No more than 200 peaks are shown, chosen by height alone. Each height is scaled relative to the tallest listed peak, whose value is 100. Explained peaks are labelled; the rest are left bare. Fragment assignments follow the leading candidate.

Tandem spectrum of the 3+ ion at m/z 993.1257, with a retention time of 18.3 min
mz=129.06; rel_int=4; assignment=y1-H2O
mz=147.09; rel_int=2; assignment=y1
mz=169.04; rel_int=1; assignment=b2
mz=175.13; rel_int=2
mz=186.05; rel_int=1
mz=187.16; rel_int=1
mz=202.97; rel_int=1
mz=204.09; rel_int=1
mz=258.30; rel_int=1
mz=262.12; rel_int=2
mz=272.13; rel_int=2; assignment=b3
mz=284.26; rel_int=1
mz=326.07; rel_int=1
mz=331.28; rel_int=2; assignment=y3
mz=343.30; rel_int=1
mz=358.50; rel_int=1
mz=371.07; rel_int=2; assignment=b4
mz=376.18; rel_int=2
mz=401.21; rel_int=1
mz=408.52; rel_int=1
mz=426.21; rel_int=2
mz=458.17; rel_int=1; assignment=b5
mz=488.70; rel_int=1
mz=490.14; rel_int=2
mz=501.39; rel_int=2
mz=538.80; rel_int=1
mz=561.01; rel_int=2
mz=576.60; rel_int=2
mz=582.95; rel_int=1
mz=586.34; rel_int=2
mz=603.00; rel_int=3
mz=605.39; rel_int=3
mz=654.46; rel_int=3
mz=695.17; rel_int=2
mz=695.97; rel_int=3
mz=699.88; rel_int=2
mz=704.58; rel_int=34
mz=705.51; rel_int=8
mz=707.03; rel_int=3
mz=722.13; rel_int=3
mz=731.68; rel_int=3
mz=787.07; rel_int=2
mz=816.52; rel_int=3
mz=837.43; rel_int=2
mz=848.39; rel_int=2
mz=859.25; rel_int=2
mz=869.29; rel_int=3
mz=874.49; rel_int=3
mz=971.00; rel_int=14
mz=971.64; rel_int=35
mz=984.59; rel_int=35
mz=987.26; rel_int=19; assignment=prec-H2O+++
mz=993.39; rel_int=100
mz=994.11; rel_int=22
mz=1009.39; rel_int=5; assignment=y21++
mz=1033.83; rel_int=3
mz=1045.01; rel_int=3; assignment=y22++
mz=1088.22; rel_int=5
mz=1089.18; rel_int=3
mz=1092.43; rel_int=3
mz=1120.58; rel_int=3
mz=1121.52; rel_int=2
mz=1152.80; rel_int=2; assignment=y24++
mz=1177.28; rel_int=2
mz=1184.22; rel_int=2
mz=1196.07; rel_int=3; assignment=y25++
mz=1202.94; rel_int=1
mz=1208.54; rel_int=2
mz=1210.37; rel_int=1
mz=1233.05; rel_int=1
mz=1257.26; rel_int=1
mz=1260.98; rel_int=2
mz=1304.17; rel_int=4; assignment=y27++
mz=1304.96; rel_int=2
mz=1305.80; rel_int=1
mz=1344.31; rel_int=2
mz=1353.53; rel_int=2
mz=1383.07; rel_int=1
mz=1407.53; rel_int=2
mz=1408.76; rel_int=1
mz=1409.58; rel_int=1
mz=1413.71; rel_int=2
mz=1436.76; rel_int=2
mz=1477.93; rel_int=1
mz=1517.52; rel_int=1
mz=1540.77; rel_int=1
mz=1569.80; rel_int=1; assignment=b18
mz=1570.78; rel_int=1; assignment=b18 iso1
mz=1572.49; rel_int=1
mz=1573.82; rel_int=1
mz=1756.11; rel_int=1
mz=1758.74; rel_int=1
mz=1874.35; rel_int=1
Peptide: APCVSESQSAGAGPANAATQ(deam)GKEGPYSEPSK
Posterior probability: 50%
Could also be: APCVSESQSAGAGPAN(deam)AATQGKEGPYSEPSK (confidence 20%); APCVSESQ(deam)SAGAGPANAATQGKEGPYSEPSK (confidence 5%)
The doubt is over which residue is modified.
Measured neutral mass: 2976.355 Da

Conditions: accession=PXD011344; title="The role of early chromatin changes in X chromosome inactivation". Organism(s): Mus musculus. Enzymatic digestion was performed using trypsin. The measurements used Orbitrap Fusion as the mass spectrometer and HCD for fragmentation. Expect fragment mass errors of up to 0.5 m/z.